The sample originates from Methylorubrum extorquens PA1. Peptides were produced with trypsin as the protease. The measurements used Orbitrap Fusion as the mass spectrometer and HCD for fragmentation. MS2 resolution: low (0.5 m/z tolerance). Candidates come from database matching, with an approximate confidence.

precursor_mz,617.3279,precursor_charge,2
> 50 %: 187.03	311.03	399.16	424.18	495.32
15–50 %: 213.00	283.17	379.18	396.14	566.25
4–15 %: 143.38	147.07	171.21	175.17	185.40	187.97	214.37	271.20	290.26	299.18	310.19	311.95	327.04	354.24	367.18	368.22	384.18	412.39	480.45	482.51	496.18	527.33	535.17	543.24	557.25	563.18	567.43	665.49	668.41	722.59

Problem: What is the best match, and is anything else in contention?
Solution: [-17.0265]-QGAALAAVGLPDPA - confident, 99%

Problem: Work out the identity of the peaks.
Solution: y2 = 187.03, a4 = 283.17, b4 = 311.03, a5 = 396.14, y4 = 399.16, b5 = 424.18, b6 = 495.32, b6 iso1 = 496.18, b7 = 566.25, b7 iso1 = 567.43, b8 = 665.49, y7 = 668.41, b9 = 722.59

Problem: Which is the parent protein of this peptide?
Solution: ABC1 atypical kinase-like domain-containing protein (TK0001_3036, A0A2N9AQN0), residues 443 to 456 (other genes whose proteins hold it: 1).

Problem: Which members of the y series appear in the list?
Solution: y2, y4 and y7.